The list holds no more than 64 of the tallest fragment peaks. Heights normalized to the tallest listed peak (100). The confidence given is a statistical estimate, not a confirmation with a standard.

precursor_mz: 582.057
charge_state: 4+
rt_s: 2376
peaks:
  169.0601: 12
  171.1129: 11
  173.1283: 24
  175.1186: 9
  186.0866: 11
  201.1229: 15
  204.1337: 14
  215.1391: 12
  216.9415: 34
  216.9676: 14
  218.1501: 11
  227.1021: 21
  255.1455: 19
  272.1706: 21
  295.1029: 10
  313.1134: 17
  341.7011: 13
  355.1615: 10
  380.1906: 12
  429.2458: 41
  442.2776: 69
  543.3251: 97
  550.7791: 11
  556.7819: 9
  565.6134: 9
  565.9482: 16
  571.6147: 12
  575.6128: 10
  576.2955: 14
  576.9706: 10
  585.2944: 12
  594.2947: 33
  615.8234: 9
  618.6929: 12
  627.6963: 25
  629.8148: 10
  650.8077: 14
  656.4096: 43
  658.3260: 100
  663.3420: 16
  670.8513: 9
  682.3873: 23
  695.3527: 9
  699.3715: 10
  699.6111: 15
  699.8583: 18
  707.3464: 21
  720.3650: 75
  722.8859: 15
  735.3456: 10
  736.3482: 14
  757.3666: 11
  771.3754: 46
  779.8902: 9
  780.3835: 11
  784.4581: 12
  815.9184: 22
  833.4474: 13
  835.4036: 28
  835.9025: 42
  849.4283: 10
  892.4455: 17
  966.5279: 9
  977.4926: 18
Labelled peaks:
| m/z | ion |
|---|---|
| 175.1186 | y1 |
| 272.1706 | y2 |
| 442.2776 | y4 |
| 543.3251 | y5 |
| 656.4096 | y6 |
| 784.4581 | y7 |
| 699.3715 | y14^2 |
| 380.1906 | b5 |
| 550.7791 | b12^2 |
| 594.2947 | b13^2 |
| 629.8148 | b14^2 |
| 658.3260 | b15^2 |
| 771.3754 | b17^2 |
| 835.4036 | b18^2 |
| 255.1455 | y2-NH3 |
| 585.2944 | b13-H2O^2 |
| 355.1615 | int. PEQ |
| 835.9025 | b18^2 13C |
First choice: AGPPGAHRSPATSAGPEQLTGLPR
Assignment confidence: 0.99
Mods: none | Molecular formula: C99H161N33O32 | Calculated mass: 2324.1985 Da | Matched intensity: 44% | Source protein: Mex3 RNA binding family member A (Mex3a, G3UYU0) | Residues the ladder does not order: A1-G5, A6-P10, A11-T12, P16-E17, G21-L22

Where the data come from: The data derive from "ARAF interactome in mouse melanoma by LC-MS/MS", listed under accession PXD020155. Sample origin: Mus musculus. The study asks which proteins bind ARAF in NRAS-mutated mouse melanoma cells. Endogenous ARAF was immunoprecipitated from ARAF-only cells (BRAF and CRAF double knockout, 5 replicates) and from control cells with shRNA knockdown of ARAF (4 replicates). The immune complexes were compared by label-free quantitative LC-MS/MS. Recorded for this sample: strain: NRAS-mutated mouse melanoma cells; material: cultured melanoma cells; medium: HAM F-12 with 10% fetal bovine serum; extract: anti-ARAF immunoprecipitation, on-bead tryptic digest. Digested with trypsin. Tandem mass spectra were obtained on Q Exactive HF-X by means of HCD fragmentation.